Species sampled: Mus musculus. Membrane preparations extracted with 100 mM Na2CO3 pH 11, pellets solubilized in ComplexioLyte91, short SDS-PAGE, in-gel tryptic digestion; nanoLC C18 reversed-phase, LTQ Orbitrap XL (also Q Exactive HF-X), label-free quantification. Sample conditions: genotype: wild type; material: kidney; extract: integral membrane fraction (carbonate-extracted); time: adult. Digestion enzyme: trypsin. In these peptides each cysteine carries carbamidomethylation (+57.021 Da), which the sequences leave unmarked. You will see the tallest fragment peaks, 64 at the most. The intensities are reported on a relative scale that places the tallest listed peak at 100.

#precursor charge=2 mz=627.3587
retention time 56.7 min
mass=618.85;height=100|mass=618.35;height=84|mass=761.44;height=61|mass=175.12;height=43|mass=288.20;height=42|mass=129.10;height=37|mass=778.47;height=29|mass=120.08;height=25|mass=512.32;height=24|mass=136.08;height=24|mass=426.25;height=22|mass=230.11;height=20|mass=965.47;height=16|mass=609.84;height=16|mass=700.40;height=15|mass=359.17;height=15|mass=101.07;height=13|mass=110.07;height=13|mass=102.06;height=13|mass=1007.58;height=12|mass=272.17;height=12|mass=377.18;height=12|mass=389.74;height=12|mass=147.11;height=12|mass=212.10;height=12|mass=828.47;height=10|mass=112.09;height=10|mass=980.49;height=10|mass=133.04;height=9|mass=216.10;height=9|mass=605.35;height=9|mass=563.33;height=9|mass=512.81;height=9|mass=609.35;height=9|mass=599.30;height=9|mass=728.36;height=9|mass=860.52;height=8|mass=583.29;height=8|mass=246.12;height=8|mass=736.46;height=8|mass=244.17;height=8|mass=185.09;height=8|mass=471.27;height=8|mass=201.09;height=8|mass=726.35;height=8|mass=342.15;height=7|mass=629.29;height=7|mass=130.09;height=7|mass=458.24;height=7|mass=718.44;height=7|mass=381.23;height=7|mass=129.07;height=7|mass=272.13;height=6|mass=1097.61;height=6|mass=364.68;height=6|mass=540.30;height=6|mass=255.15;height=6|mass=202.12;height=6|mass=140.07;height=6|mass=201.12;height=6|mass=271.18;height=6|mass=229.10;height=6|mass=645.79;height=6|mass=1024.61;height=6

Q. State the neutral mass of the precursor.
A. M = (m/z − 1.00728) × 2 = 1252.703 Da.

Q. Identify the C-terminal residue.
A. The residue is arginine (R).

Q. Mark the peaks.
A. 175.12 = y(1)+; 272.17 = y(2)+; 426.25 = y(4)+; 778.47 = y(7)+; 389.74 = y(7)++; 1024.61 = y(9)+; 512.81 = y(9)++; 563.33 = y(10)++; 230.11 = b(2)+; 377.18 = b(3)+; 828.47 = b(7)+; 540.30 = b(10)++; 255.15 = y(2)-NH3+; 761.44 = y(7)-NH3+; 381.23 = y(7)-NH3++; 860.52 = y(8)-NH3+; 1007.58 = y(9)-NH3+; 212.10 = b(2)-H2O+; 359.17 = b(3)-H2O+; 458.24 = b(4)-H2O+; 101.07 = a(1)+; 202.12 = a(2)+; 618.35 = precursor-H2O++; 618.85 = precursor-NH3++; 112.09 = immonium R-NH3; 120.08 = immonium F

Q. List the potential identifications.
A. QTFVPVRPGPR
Certainty: secure, 99%
Next best: -

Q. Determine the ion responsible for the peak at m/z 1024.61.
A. mz=1024.61; ion=y(9)+; description=the last 9 residues (FVPVRPGPR), charge 1+